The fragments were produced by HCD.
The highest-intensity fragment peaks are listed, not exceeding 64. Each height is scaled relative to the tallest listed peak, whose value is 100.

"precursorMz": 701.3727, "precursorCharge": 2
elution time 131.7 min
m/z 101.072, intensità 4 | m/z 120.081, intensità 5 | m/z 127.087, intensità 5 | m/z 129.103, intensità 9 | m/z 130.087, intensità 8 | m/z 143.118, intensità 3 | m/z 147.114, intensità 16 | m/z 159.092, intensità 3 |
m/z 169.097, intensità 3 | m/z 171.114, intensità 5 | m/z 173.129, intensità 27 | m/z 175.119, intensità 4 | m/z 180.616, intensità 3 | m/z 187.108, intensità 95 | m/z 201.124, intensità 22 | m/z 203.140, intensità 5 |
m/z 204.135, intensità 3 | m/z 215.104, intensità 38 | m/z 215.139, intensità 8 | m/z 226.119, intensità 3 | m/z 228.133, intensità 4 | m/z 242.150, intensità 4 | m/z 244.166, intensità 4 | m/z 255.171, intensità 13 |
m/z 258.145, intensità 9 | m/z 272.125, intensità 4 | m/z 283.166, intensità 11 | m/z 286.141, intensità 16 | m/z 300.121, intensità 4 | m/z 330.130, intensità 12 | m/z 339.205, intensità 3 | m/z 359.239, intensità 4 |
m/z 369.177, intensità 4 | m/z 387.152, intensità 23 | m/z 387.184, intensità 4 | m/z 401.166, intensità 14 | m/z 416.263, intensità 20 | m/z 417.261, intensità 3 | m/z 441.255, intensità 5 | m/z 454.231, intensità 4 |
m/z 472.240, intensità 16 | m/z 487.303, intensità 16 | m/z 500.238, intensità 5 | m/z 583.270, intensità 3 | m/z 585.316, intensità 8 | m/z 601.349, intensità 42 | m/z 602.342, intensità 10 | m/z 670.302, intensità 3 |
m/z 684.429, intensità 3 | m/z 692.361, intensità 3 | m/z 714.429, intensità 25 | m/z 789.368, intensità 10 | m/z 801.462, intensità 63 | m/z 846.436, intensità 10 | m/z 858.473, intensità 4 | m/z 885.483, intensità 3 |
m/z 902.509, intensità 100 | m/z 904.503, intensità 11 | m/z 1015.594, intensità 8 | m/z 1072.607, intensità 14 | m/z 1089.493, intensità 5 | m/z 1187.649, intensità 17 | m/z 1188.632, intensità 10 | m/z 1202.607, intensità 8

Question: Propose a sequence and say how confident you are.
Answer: DVDGLTSINAGRLA [99%]

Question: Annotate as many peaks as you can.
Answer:
int. GL-CO	143.118
int. GL	171.114
int. SI-CO	173.129
a2	187.108
int. SI	201.124
y2	203.140
b2	215.104
int. LT	215.139
int. IN	228.133
int. VDG	272.125
int. DGL	286.141
b3	330.130
y3	359.239
b4	387.152
y4	416.263
a5	472.240
y5	487.303
b5	500.238
b6-H2O	583.270
y12-H2O++	585.316
y6	601.349
b7-H2O	670.302
precursor-H2O++	692.361
y7	714.429
y8	801.462
y9-NH3	885.483
y9	902.509
y10	1015.594
y11	1072.607
y12	1187.649

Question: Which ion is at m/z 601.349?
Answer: Identity of m/z 601.349: y6 - the last 6 residues (NAGRLA), charge 1+.